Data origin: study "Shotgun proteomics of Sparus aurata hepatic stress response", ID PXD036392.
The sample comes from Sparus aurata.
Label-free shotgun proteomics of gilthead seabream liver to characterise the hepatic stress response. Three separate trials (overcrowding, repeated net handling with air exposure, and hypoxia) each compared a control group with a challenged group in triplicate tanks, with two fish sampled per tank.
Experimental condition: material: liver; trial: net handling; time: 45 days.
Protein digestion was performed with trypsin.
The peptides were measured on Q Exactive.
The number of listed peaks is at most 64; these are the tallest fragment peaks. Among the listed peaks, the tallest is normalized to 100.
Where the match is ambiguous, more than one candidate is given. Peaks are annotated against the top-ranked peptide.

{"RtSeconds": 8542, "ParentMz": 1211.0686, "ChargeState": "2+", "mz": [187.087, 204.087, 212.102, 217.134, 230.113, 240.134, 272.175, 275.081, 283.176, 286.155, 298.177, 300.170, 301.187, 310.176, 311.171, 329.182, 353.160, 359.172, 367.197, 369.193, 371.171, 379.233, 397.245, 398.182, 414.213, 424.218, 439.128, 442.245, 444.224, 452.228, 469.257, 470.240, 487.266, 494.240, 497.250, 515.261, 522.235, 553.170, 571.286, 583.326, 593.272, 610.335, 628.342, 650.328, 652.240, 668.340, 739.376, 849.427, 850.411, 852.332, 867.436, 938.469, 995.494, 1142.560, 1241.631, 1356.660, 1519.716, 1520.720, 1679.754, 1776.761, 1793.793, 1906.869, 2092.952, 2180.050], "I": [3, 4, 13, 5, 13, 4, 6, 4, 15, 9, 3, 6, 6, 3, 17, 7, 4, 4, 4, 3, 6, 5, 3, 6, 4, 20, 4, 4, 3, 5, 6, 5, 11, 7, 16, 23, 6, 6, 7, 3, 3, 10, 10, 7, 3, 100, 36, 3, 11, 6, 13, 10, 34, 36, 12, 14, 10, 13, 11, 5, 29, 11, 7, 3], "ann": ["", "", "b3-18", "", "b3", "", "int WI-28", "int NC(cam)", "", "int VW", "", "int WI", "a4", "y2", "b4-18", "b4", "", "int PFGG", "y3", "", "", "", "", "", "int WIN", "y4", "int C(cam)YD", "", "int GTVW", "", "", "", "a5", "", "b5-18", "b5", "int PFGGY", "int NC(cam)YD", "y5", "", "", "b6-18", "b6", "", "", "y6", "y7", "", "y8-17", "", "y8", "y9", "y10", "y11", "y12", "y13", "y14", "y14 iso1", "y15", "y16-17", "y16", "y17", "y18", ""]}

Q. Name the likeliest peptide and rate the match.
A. AGTVWINC(cam)YDVFGAQAPFGGYK (confidence 99%)

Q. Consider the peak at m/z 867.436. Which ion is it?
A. m/z 867.436 is identified as y8, representing the last 8 residues (QAPFGGYK), charge 1+.

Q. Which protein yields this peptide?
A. aldehyde dehydrogenase (NAD(+)) (ALDH2, A0A671XID6), residues 469 to 490.